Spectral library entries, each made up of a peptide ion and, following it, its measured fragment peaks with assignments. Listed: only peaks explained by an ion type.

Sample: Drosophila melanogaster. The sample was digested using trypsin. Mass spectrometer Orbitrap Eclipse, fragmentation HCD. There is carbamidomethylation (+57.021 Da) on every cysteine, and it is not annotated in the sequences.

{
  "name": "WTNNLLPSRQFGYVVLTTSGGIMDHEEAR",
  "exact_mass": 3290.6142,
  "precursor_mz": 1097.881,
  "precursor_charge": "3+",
  "ms2": [[159.092,463,"immonium W"],[175.119,84,"y1"],[185.092,93,"int. PS"],[228.134,69,"int. NL"],[246.156,214,"y2"],[288.135,93,"b2"],[330.141,87,"int. TNN"],[342.177,114,"int. NNL"],[375.199,92,"y3"],[443.225,101,"int. TNNL"],[499.194,75,"b4-NH3"],[504.241,75,"y4"],[516.220,97,"b4"],[612.279,117,"b5-NH3"],[629.304,155,"b5"],[641.300,999,"y5"],[725.363,103,"b6-NH3"],[742.387,107,"b6"],[756.326,169,"y6"],[789.394,82,"b13^2"],[789.897,93,"b13^2 13C"],[887.365,279,"y7"],[1057.470,164,"y9"],[1114.493,472,"y10"],[1201.525,539,"y11"],[1267.117,89,"y23-NH3^2"],[1275.622,181,"y23^2"],[1276.123,369,"y23^2 13C"],[1302.572,449,"y12"],[1403.620,598,"y13"],[1414.720,73,"b12"],[1415.734,75,"b12 13C"],[1516.704,362,"y14"],[1549.786,74,"a13"],[1577.781,87,"b13"],[1578.783,124,"b13 13C"],[1615.772,157,"y15"],[1616.775,223,"y15 13C"],[1648.856,113,"a14"],[1676.848,114,"b14"],[1747.921,86,"a15"],[1775.919,85,"b15"],[1776.921,123,"b15 13C"]]
}
Est. probability: 99%

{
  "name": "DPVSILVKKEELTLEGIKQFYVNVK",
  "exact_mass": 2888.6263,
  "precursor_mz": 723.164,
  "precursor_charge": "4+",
  "ms2": [[169.134,206,"int. PV-CO"],[173.128,178,"int. SI-CO"],[185.092,582,"a2"],[197.128,107,"int. PV"],[201.123,147,"int. SI"],[213.087,639,"b2"],[227.175,70,"int. IL"],[228.171,117,"y2-H2O"],[246.181,132,"y2"],[284.161,126,"a3"],[294.146,106,"b3-H2O"],[312.156,413,"b3"],[314.208,282,"int. SIL"],[360.225,222,"y3"],[381.177,299,"b4-H2O"],[399.188,232,"b4"],[413.276,149,"int. VSIL"],[459.292,139,"y4"],[494.261,212,"b5-H2O"],[512.272,67,"b5"],[513.293,193,"y8^2"],[598.346,169,"y10^2"],[622.356,210,"y5"],[625.355,120,"b6"],[662.867,81,"y11^2"],[680.046,81,"y17^3"],[694.407,220,"y24^4"],[694.657,282,"y24^4 13C"],[694.908,308,"y24^4 13C2"],[719.410,181,"y12^2"],[755.766,177,"y19^3"],[769.425,324,"y6"],[793.461,313,"y20^3"],[826.474,148,"y14^2"],[831.155,211,"y21^3"],[860.166,999,"y22^3"],[876.492,68,"b16^2"],[880.461,152,"y7-NH3"],[890.996,109,"y15^2"],[893.189,366,"y23^3"],[897.482,461,"y7"],[947.011,79,"y16-NH3^2"],[955.516,247,"y16^2"],[956.018,322,"y16^2 13C"],[1019.563,363,"y17^2"],[1025.577,312,"y8"],[1083.609,257,"y18^2"],[1133.145,116,"y19^2"],[1195.681,183,"y10"],[1324.724,99,"y11"]]
}
Est. probability: 99%

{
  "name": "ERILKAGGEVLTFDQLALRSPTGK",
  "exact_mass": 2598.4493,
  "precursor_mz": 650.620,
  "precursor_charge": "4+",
  "ms2": [[204.134,255,"y2"],[244.093,235,"int. GGE"],[477.773,271,"b9^2"],[512.320,578,"b4"],[527.308,577,"b10^2"],[535.821,245,"y10^2"],[583.850,236,"b11^2"],[625.367,226,"b12-H2O^2"],[634.374,251,"b12^2"],[640.416,359,"b5"],[645.369,288,"y6"],[646.368,453,"prec-NH3^4"],[666.869,276,"y12^2"],[717.392,733,"y13^2"],[758.454,471,"y7"],[765.423,489,"b14^2"],[773.934,786,"y14^2"],[823.471,267,"y15^2"],[829.488,999,"y8"],[942.574,426,"y9"],[954.539,299,"b9"]]
}
Est. probability: 99%

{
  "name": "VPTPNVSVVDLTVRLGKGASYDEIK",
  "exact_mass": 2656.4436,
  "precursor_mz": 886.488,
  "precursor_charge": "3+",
  "ms2": [[169.133,236,"a2"],[171.112,308,"int. LG"],[197.128,467,"b2"],[199.108,403,"int. PT"],[212.103,506,"int. PN"],[216.098,112,"int. GAS"],[260.197,244,"y2"],[298.176,467,"b3"],[311.172,359,"int. PNV"],[389.239,127,"y3"],[412.219,87,"int. TPNV"],[497.273,83,"int. PNVSV"],[787.430,625,"y22^3"],[825.462,412,"y15^2"],[853.465,109,"y24^3"],[880.818,87,"prec-NH3^3"],[882.419,87,"y8"],[882.976,205,"y16^2"],[932.512,486,"y17^2"],[982.043,300,"y18^2"],[1025.560,999,"y19^2"],[1067.533,160,"y10"],[1075.093,305,"y20^2"],[1132.118,295,"y21^2"],[1172.134,153,"y22-NH3^2"],[1231.165,431,"y23^2"],[1649.920,102,"y15"]]
}
Est. probability: 99%